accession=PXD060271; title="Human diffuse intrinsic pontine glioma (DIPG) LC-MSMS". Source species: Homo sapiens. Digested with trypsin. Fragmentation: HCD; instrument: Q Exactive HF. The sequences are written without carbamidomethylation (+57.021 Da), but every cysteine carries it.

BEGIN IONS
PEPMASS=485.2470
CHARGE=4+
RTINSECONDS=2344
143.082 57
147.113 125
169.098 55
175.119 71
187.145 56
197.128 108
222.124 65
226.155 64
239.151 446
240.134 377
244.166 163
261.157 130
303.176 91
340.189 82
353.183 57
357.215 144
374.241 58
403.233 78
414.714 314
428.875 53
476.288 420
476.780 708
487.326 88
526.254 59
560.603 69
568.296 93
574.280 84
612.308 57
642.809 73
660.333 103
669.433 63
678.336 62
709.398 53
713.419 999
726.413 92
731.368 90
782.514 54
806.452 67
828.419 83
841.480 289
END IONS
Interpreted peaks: y1 175.119; y4 568.296; y5++ 353.183; y8++ 574.280; y9++ 642.809; y9+++ 428.875; y10++ 678.336
What it could be:
- QLQAAAAHWQQHQQHR - 0.90
PTMs: none | Molecular formula: C83H124N32O23 | Precursor mass error: +3.7 ppm | Protein match: YLP motif-containing protein 1 (YLPM1, P49750)